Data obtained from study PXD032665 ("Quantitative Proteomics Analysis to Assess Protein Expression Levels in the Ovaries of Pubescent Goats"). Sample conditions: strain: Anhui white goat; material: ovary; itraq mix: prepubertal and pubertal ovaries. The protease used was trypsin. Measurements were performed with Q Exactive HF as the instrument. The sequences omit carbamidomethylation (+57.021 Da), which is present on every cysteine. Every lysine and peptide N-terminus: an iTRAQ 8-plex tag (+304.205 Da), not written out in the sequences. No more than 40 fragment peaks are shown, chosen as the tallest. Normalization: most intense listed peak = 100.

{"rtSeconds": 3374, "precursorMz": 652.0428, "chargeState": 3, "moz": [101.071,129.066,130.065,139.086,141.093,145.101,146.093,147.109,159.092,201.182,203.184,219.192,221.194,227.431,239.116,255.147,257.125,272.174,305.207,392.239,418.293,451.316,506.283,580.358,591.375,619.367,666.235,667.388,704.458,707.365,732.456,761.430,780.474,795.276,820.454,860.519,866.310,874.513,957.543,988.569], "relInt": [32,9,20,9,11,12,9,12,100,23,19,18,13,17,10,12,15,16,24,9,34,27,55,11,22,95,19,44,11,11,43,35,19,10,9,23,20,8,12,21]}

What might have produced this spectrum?
SNLIQQWLSEK
Confidence: near certain

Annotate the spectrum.
imm Q 101.071, imm W 159.092, QQ internal 257.125, b1 392.239, y1 451.316, b2 506.283, y2 580.358, a3 591.375, b3 619.367, y3 667.388, a4 704.458, b4 732.456, y4 780.474, b5 860.519, b6 988.569

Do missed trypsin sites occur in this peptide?
There are none.

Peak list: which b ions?
b1, b2, b3, b4, b5 and b6.

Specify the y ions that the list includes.
y1, y2, y3 and y4.